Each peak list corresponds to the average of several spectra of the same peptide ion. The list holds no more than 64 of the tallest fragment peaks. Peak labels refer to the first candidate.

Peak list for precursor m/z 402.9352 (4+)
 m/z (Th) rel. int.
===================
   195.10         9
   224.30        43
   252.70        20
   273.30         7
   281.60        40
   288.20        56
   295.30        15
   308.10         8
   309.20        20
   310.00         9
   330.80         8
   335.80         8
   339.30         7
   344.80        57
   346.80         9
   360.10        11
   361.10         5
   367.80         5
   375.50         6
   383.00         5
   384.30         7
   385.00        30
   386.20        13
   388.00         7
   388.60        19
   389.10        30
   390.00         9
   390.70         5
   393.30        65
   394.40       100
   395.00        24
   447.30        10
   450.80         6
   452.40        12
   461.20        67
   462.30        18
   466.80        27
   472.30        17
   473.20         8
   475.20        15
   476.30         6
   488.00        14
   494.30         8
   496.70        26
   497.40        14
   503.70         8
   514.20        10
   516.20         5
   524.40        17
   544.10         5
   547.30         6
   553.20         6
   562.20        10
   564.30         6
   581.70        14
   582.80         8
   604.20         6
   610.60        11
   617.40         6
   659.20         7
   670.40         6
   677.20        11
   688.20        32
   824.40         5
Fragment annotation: b2 = 195.10 | y3^2 or a3 = 224.30 | b5^2 = 252.70 | y4^2 = 281.60 | y7^3 = 308.10 | b6^2 = 309.20 | y5^2 = 339.30 | b7^2 = 344.80 | b4 = 389.10 | b4 iso1 = 390.00 | b8^2 = 393.30 | y3 = 447.30 | y7^2 = 461.20 | b9^2 = 466.80 | y8^2 = 496.70 | b10^2 = 524.40 | y9^2 = 553.20 | y4 = 562.20 | b11^2 = 581.70 | b6 = 617.40 | y5-18 = 659.20 | y5 = 677.20 | b7 = 688.20 | y6 = 824.40
What it could be:
* GHGHDLAPFDDYHK, 0.99
Modifications: none
Monoisotopic mass: 1607.7117 Da
Share of listed intensity explained: 50%
Bonds covered: 9 of 13
Source protein: Periplasmic nitrate reductase (napA, P33937)
Residues: 639-652
Taxon: Escherichia coli
Residues whose order the peaks leave open: G1-H2, G3-H4, Y12-K14

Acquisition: The sample originates from Escherichia coli. MS2 fragmentation method: CID. Fragment m/z values are accurate only to about 0.5.